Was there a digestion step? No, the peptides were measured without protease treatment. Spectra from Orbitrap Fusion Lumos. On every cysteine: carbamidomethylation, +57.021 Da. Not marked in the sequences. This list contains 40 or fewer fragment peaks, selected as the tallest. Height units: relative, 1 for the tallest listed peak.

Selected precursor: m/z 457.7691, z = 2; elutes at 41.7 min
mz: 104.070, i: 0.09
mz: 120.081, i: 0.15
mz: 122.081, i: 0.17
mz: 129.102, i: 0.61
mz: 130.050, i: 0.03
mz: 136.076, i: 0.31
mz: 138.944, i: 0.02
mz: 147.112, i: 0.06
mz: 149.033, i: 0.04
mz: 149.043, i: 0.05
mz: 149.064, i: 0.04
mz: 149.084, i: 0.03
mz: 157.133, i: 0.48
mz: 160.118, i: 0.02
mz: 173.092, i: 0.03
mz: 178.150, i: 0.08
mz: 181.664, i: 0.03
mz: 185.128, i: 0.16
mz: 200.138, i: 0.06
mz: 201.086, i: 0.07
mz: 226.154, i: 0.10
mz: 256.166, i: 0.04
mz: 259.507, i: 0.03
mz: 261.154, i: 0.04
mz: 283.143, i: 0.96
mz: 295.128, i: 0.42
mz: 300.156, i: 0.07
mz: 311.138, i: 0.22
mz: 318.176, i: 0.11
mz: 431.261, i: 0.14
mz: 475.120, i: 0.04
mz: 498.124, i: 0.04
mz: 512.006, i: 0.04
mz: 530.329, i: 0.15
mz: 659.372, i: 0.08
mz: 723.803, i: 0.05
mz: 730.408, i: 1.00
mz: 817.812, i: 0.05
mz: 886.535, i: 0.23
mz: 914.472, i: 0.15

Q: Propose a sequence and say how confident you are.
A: AIAEVIGNK
Assignment confidence: very high

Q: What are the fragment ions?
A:
m/z 129.102: y1-H2O
m/z 147.112: y1
m/z 157.133: a2
m/z 185.128: b2
m/z 256.166: b3
m/z 261.154: y2
m/z 300.156: AEV internal
m/z 318.176: y3
m/z 431.261: y4
m/z 530.329: y5
m/z 659.372: y6
m/z 730.408: y7

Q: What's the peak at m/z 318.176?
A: The peak at m/z 318.176 belongs to y3, i.e. the last 3 residues (GNK), charge 1+.

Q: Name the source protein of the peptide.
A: REST corepressor 2 (RCOR2, Q8IZ40), residues 353 to 361.

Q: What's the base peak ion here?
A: Ion y7 is the peak at m/z 730.408: the last 7 residues (AEVIGNK), charge 1+.

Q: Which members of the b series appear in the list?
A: b2 and b3.